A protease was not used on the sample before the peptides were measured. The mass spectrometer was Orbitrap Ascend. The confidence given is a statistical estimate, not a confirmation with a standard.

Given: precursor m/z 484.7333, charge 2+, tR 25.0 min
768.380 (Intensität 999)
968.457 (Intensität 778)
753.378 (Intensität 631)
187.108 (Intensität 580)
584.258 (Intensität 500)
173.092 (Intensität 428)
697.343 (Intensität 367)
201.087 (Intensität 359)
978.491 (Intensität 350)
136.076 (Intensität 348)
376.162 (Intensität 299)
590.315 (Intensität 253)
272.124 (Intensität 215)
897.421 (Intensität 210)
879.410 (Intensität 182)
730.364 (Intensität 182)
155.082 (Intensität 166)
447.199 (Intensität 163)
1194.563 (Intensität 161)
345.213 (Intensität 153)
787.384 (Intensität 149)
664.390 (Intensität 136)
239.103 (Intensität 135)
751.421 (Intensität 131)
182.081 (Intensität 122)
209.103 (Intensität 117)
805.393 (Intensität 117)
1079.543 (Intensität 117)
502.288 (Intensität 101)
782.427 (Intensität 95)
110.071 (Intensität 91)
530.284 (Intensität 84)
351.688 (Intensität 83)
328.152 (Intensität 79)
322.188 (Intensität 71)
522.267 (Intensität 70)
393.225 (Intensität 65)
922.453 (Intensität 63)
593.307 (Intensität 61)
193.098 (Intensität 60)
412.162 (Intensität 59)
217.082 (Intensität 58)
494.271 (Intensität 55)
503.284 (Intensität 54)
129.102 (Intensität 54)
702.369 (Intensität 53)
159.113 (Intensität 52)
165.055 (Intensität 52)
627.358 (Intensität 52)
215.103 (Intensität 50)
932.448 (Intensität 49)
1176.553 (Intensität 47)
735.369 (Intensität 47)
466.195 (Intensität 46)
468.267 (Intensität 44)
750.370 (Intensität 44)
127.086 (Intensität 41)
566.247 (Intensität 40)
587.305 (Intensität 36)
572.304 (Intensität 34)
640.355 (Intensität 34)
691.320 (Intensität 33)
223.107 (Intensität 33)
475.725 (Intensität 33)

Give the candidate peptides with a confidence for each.
AEALHAHGY, 0.99

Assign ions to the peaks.
| m/z | ion |
|---|---|
| 768.380 | y7 |
| 968.457 | precursor |
| 584.258 | y5 |
| 173.092 | a2 |
| 697.343 | y6 |
| 201.087 | b2 |
| 136.076 | Imm-Y |
| 376.162 | y3 |
| 272.124 | b3 |
| 897.421 | y8 |
| 879.410 | y8-H2O |
| 730.364 | b7 |
| 447.199 | y4 |
| 787.384 | b8 |
| 239.103 | y2 |
| 182.081 | y1 |
| 209.103 | internal-HA |
| 110.071 | Imm-H |
| 322.188 | internal-ALH |
| 522.267 | b5 |
| 393.225 | internal-ALHA |
| 593.307 | b6 |
| 494.271 | a5 |
| 702.369 | a7 |
| 475.725 | precursor-H2O++ |

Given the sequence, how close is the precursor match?
Computed m/z 484.7329, giving +0.9 ppm error.

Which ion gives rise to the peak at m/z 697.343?
Ion y6 is the peak at m/z 697.343: the last 6 residues (LHAHGY), charge 1+.